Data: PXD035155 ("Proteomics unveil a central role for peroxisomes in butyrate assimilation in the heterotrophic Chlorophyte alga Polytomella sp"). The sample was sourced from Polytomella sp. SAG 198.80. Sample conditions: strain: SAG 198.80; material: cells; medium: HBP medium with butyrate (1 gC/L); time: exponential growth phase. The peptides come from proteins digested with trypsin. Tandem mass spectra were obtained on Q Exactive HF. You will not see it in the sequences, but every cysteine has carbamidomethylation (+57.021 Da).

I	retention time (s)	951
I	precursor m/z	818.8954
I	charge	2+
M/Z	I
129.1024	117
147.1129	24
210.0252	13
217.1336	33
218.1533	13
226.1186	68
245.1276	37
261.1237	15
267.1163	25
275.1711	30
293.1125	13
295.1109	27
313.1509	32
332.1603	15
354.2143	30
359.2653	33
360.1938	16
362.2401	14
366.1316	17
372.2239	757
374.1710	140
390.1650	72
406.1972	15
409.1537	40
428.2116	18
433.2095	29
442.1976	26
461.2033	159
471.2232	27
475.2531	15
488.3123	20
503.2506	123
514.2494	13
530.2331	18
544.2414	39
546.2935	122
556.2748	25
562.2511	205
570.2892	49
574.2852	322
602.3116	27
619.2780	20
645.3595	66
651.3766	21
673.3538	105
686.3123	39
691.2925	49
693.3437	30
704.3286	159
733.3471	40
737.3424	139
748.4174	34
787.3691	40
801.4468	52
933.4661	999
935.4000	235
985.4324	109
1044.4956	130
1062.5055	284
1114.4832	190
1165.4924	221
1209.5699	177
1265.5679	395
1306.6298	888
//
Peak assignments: {"147.11": "y1 +K", "218.15": "y2 +A", "275.17": "y3 +G", "372.22": "y4 +P", "574.29": "y6 +SD", "737.34": "y7 +Y", "933.47": "y9 +PV", "1062.51": "y10 +E", "1209.57": "y11 +F", "1306.63": "y12 +P", "428.21": "b4", "704.33": "b6 +FE", "1265.57": "b11", "129.10": "y1-18", "354.21": "y4-18", "556.27": "y6-18", "1044.50": "y10-18", "313.15": "b3-18", "686.31": "b6-18", "217.13": "internal PF-28", "226.12": "internal PGA", "245.13": "internal PF", "360.19": "internal PVY", "366.13": "internal YSD", "374.17": "internal PFE", "471.22": "internal PFEP", "562.25": "internal PVYSD", "570.29": "internal PFEPV"}
Top hit: SDKPFEPVYSDPGAK
Posterior probability: 99%
Mods: none
Formula: C74H109N17O25
Share of listed intensity explained: 71%
Bond coverage: 10 of 14
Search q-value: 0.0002
From protein: Aconitase/3-isopropylmalate dehydratase large subunit alpha/beta/alpha domain-containing protein (PPAR00522_LOCUS15009, A0A7S0YKB9)
Location: 293-307
Stretches of unproven order: S1-K3, P7-V8, S10-D11